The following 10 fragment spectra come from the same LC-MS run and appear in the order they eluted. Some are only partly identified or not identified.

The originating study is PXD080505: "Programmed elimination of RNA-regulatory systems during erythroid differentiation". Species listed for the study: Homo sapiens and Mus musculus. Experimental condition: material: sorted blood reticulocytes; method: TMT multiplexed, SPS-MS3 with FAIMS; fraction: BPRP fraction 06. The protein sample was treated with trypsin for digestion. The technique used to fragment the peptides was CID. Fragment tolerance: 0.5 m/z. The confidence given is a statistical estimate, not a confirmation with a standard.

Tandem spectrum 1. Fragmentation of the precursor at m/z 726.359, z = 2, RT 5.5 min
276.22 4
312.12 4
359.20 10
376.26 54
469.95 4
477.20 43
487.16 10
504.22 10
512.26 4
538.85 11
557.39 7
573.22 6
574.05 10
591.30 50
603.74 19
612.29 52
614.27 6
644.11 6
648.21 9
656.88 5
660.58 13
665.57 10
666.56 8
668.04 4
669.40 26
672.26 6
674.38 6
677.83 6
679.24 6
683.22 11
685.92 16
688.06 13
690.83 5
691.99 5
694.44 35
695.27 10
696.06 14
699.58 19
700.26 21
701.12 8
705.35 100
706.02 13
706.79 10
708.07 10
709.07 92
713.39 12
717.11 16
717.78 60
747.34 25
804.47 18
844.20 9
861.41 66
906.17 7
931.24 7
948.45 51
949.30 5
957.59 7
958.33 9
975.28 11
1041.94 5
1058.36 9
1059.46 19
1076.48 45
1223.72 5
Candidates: {"NNM(+15.99)QSGVNNTK(+229.16)": "very high"}
Theoretical neutral mass: 1450.7037 Da
Peak labels: b3-17 or y1-17 359.20, y1 or b3 376.26, y2 477.20, b4-17 487.16, b4 504.22, y8^2 538.85, y3 or b5 591.30, y9^2 612.29, b6 648.21, y10^2 669.40, y4 705.35, precursor-18^2 717.78, b7 747.34, y5 804.47, b8-17 844.20, y6 861.41, y7 948.45, y7+i 949.30, b9-17 958.33, b9 975.28, b10-18 1058.36, b10-17 or y8-17 1059.46, y8 1076.48, y9 1223.72

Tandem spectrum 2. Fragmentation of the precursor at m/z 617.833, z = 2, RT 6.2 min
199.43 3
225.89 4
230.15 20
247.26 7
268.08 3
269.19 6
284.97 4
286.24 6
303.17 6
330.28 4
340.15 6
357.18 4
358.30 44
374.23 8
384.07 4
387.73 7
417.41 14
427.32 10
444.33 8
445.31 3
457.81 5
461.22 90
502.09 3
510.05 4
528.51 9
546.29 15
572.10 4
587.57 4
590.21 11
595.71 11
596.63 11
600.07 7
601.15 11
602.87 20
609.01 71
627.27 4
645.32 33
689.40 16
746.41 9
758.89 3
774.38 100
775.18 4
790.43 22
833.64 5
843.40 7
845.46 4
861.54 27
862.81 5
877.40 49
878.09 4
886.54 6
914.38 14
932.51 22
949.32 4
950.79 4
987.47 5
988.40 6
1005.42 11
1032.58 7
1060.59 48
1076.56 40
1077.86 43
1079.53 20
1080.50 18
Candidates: {"(+229.16)-QSTVESAQR": "very high"}
Theoretical neutral mass: 1233.6516 Da; Taxon: Mus musculus
Peak labels: y2-17 286.24, y2 303.17, a1 330.28, y3-17 357.18, b1 358.30, y3 374.23, a2 417.41, b2-18 427.32, y4 461.22, b3 546.29, y5 590.21, precursor-18^2 609.01, b4-18 627.27, b4 645.32, y6 689.40, a5 746.41, b5 774.38, y7 790.43, b6-18 843.40, b6 861.54, y8 877.40, b7-18 914.38, b7 932.51, a8 1032.58, b8 1060.59

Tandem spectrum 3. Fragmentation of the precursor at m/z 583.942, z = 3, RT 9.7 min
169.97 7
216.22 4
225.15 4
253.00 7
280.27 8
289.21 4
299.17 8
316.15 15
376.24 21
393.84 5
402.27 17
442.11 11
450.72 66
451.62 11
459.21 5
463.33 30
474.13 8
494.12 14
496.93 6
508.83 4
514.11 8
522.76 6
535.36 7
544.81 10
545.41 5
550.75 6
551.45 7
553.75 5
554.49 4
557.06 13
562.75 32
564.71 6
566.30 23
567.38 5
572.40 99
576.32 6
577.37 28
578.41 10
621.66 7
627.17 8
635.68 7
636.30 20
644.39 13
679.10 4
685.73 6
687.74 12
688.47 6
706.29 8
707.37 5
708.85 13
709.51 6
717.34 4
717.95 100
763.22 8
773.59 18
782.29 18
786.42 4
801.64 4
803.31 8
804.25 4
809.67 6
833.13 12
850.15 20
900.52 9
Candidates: {"WEYM(+15.99)HSPPENSK(+229.16)": "very high"}
Theoretical neutral mass: 1748.8031 Da; Taxon: Mus musculus
Peak labels: y3^2 289.21, b2 316.15, y1 376.24, y5^2 402.27, y6^2 450.72, y2 463.33, y7^2 494.12, b8^2 522.76, y8^2 562.75, y3 577.37, y3+i 578.41, y9^2 636.30, b10^2 644.39, b11^2 687.74, y10-18^2 708.85, y10^2 717.95, b5 763.22, y11-18^2 773.59, y11^2 782.29, y5-17 786.42, y6 900.52

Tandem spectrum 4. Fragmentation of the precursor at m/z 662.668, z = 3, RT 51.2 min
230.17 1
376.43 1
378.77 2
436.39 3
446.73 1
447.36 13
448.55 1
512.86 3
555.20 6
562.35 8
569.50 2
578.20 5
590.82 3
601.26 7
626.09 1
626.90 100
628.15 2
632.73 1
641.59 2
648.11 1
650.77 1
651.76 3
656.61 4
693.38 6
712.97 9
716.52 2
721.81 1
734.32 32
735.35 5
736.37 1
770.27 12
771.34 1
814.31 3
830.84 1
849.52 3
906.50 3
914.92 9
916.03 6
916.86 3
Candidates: no reliable match

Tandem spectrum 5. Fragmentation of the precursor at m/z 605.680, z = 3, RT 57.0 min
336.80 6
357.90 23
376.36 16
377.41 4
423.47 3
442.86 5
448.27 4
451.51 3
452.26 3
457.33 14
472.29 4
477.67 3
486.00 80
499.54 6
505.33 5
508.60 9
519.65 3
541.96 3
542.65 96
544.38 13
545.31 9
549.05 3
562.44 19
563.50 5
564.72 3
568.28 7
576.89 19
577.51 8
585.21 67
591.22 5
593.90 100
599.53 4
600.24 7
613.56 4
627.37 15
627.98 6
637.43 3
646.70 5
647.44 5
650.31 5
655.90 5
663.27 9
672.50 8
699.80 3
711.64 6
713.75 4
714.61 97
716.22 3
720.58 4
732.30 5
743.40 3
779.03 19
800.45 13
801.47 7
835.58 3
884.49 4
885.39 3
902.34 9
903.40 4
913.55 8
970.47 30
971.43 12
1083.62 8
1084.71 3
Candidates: {"(+229.16)-ELAEQLGLS(-18.01)TGEK(+229.16)": "high"}
Theoretical neutral mass: 1814.0191 Da
Peak labels: y1 376.36, y1+i 377.41, y6^2 423.47, b6^2 457.33, b2 472.29, b7^2 486.00, y2 505.33, y8^2 508.60, b8^2 542.65, y3-18 544.38, y3 562.44, y3+i 563.50, b9^2 576.89, b10^2 627.37, y4 663.27, y5 732.30, b5 800.45, b5+i 801.47, y7 902.34, y7+i 903.40, b6 913.55, b7 970.47, b7+i 971.43, b8 1083.62, b8+i 1084.71

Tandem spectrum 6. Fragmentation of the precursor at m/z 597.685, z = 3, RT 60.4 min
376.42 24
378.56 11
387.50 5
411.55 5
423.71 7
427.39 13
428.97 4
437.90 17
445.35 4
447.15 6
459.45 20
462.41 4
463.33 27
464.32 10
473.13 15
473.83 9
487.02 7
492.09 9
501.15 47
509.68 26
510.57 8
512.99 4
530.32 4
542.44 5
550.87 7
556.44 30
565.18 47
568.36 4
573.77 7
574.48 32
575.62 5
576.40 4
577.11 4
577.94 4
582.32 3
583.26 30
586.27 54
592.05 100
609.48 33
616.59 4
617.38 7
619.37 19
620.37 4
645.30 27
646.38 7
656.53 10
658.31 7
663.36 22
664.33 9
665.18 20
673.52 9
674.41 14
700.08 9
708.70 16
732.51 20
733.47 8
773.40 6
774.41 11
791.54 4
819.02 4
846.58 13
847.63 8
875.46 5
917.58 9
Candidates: no peptide assigned

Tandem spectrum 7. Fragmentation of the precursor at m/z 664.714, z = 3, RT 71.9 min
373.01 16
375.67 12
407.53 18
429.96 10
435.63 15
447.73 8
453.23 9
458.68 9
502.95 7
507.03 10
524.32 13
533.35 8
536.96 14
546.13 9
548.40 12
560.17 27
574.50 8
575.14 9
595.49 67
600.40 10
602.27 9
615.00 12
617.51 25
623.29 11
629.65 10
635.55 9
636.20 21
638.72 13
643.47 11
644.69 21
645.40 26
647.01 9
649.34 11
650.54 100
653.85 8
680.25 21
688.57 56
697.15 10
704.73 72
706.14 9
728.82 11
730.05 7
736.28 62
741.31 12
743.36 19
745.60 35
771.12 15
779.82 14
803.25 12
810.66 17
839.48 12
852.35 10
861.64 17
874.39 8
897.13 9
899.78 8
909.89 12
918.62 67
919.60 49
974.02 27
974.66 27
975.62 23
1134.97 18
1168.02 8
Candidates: {"(+229.16)-ANR(+28.03)FLSTAAVSLMTPR": "moderate"}
Peak labels: b8^2 560.17, b9^2 595.49, y5-17 600.40, y5 617.51, b11^2 688.57, y6 704.73, b12-18^2 736.28, b13^2 810.66, y8 874.39, b15^2 909.89

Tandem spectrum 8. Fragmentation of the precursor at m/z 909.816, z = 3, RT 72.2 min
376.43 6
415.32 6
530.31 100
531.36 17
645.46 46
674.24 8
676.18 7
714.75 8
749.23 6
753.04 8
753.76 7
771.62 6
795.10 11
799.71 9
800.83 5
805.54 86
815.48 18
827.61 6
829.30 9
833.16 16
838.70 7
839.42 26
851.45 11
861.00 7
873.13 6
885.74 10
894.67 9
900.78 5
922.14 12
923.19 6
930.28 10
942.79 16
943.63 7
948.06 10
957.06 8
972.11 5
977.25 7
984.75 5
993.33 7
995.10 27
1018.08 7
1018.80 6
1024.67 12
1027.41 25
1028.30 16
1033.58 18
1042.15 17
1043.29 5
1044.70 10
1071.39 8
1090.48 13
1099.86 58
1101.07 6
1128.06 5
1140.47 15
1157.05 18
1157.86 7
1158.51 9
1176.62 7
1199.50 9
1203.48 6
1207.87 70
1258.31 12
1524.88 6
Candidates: {"VLTPTQVMNRPSSISWDGLDPGK(+229.16)": "very high"}
Theoretical neutral mass: 2726.4264 Da; Taxon: Mus musculus
Peak labels: y1 376.43, y2-18 415.32, y3 530.31, y3+i 531.36, y4 645.46, y20^3 805.54, y6 815.48, y21^3 839.42, y7 930.28, b17-18^2 948.06, b17^2 957.06, y16^2 995.10, b19^2 1042.15, y17^2 1044.70, b20-18^2 1090.48, b20^2 1099.86, b10 1140.47, b22^2 1176.62, y9 1203.48, y20^2 1207.87, y21^2 1258.31, b14 1524.88

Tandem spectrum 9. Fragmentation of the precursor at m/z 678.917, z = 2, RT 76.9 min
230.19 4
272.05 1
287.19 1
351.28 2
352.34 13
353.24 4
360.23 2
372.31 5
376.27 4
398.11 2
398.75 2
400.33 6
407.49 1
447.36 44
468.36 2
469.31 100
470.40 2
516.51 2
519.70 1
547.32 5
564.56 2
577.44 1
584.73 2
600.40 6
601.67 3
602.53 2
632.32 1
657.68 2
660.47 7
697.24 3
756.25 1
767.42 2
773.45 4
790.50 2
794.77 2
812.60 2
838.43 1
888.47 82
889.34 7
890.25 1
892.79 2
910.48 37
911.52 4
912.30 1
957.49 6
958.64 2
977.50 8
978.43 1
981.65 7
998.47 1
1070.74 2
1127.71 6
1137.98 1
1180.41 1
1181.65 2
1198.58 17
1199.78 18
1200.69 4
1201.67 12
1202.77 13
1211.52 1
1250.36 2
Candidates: {"(+229.16)-GLFIIDAK(+229.16), carrying a sodium ion in place of a proton (+21.982 Da) at an undetermined site": "high"}
Taxon: Mus musculus
Peak labels: a2 372.31, y1 376.27, b2 400.33, y2 447.36, b3 547.32, b4 660.47, y4 697.24, b5 773.45, b6 910.48, b6+i 911.52, y6 957.49, y6+i 958.64, b7 981.65, y7 1070.74

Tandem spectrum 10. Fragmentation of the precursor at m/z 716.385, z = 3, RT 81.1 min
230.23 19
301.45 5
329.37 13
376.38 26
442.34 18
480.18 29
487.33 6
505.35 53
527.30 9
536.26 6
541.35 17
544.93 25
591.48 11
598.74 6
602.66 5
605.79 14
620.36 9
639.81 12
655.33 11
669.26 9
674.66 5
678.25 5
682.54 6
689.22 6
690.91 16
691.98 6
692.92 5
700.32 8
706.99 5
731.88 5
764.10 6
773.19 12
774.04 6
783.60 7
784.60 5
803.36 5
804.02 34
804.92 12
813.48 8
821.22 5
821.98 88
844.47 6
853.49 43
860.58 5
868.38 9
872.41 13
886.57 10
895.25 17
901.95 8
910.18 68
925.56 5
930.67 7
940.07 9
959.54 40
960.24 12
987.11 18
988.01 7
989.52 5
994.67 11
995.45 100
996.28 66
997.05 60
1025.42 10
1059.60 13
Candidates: no peptide assigned